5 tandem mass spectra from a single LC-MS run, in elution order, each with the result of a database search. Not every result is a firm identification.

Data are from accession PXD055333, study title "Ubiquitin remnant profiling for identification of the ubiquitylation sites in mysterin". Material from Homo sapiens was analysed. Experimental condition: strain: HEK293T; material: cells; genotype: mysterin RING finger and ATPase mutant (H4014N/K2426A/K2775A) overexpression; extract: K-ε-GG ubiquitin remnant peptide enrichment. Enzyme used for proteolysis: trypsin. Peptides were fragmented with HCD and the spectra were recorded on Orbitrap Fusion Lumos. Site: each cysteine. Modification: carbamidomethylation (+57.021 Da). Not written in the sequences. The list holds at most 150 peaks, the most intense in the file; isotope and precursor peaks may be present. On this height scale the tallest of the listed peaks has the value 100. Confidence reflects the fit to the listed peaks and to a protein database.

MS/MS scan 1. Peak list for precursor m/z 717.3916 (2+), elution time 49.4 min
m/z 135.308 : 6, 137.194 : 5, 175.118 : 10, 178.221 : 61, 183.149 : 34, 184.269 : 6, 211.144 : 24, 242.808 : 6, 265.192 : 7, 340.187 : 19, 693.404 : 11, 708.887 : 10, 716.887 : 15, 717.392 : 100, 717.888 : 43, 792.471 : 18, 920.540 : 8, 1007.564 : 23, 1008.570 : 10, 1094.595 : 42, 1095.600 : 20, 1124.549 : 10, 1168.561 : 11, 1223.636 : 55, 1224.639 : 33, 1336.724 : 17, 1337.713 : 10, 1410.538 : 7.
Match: PLESSQVK(+114.04)YLR
Estimated confidence: 0.99
Backbone bonds with an ion: 7 of 10
Protein's organism: Homo sapiens
Interpreted peaks: y1 at 175.118; a2 at 183.149; b2 at 211.144; b3 at 340.187; y4 at 693.404; p++ at 717.392; p++ M+1 at 717.888; y5 at 792.471; y7 at 1007.564; y7 M+1 at 1008.570; y8 at 1094.595; y8 M+1 at 1095.600; y9 at 1223.636; y9 M+1 at 1224.639; y10 at 1336.724

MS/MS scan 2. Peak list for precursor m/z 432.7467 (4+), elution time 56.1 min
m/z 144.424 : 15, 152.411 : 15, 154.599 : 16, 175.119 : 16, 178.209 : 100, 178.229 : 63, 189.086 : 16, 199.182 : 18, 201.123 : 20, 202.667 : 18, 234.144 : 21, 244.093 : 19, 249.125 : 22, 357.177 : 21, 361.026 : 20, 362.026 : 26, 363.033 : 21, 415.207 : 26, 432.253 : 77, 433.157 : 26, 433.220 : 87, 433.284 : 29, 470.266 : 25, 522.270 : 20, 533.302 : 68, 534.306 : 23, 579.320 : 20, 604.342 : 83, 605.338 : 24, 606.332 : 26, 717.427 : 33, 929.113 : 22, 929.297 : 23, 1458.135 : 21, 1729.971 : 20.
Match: QDLLAEK(+114.04)VLAGK(+114.04)SK
Estimated confidence: 0.85
Backbone bonds with an ion: 7 of 13
Protein's organism: Homo sapiens
Interpreted peaks: y2 at 234.144; b2 at 244.093; b3 at 357.177; b4 at 470.266; y4 at 533.302; y4 M+1 at 534.306; y5 at 604.342; y6 at 717.427

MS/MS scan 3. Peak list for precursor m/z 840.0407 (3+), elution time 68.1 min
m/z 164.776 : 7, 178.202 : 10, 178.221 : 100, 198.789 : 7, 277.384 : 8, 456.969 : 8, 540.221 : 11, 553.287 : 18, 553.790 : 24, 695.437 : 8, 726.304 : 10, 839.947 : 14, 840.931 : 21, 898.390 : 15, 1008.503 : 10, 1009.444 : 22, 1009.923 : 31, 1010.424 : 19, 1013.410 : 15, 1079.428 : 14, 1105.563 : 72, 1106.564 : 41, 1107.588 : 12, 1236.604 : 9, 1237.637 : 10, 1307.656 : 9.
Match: MMQEQMTGAAMAMPADTNK(+114.04)AFK picked at isotope +1
Estimated confidence: 0.55
Interpreted peaks: y9++ at 553.287; y9++ M+1 at 553.790; y8 at 1008.503; b10 at 1079.428; y9 at 1105.563; y9 M+1 at 1106.564; y10 at 1236.604; y11 at 1307.656

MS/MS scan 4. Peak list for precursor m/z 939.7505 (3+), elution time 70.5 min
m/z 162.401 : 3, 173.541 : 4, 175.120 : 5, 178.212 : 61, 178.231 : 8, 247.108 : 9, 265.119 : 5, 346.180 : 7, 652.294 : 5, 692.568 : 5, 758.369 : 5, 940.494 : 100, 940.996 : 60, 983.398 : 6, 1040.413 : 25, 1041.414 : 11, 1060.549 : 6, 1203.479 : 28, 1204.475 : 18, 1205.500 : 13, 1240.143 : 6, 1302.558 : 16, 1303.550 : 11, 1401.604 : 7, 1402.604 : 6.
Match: YTVEN(+0.98)GYSTSAK(+114.04)VVYGDTDSVMCR
Estimated confidence: 0.90
Backbone bonds with an ion: 8 of 23
Protein's organism: Homo sapiens
Interpreted peaks: y1 at 175.120; b2-H2O at 247.108; b2 at 265.119; b3-H2O at 346.180; y5 at 652.294; y8 at 983.398; y9 at 1040.413; y9 M+1 at 1041.414; y10 at 1203.479; y10 M+1 at 1204.475; y11 at 1302.558; y11 M+1 at 1303.550; y12 at 1401.604; y12 M+1 at 1402.604

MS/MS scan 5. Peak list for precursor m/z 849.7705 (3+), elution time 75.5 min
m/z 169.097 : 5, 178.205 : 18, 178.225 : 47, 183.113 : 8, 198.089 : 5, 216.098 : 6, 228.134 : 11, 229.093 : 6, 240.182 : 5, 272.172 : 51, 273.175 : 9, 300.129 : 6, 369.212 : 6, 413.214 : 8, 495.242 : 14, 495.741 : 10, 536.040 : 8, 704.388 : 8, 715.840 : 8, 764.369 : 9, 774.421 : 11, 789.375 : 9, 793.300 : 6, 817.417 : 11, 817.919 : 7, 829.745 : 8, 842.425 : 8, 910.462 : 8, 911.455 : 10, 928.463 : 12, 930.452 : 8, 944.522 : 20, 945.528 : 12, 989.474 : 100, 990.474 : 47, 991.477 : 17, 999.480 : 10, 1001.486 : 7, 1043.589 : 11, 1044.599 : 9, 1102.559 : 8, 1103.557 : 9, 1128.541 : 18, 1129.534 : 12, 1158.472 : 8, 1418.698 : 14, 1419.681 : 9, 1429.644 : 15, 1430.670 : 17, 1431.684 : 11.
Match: INNAAFEAVVVTNTIPQEDKMK(+114.04) picked at isotope +1
Estimated confidence: 0.50
Alternative assignments: INNAAFEAVVVTNTIPQEDK(+114.04)MK picked at isotope +1 (confidence 0.35)
The fragments leave the site open.
Protein's organism: Homo sapiens
Interpreted peaks under the best match: b2 at 228.134; internal NNA at 300.129; b4 at 413.214; y7++ at 495.242; y7++ M+1 at 495.741; y5 at 764.369; y7 at 989.474; y7 M+1 at 990.474; y7 M+2 at 991.477; y8 at 1102.559; y8 M+1 at 1103.557; y11 at 1418.698